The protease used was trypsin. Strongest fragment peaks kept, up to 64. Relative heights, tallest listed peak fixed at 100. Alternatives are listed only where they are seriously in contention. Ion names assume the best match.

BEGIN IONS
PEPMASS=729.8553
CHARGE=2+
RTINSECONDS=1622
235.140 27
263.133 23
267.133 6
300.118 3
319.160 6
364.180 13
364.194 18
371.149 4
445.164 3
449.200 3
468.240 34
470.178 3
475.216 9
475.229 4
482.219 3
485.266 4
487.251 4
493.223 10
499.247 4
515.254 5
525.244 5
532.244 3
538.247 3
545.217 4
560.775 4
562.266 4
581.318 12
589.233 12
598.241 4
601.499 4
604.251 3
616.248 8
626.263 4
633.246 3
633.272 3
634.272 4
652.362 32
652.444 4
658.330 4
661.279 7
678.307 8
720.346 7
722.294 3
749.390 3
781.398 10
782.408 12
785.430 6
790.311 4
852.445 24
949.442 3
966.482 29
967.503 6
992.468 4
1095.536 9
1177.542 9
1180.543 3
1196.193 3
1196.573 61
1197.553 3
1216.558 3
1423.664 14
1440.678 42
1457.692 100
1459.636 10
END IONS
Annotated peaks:
y_4: 468.24
y_5: 581.32
y_6: 652.36
y_7: 781.40
y_8: 852.45
y_9: 966.48
y_10: 1095.54
y_11: 1196.57
b_2: 263.13
b_3: 364.18
b_4: 493.22
b_6: 678.31
y_9-NH3: 949.44
y_9-NH3(2+): 475.23
b_4-H2O: 475.22
b_6-NH3: 661.28
b_7-NH3: 790.31
a_2: 235.14
Peptide call: YVTENAEAIYGTK, probability 0.99
Mods: none; Formula: C65H99N15O23; Calculated mass: 1457.7038 Da; Error: -5.3 ppm; Cleavages seen: 8 of 12; Observed mass: 1457.696 Da; Stretches of unproven order: Y1-V2, Y10-K13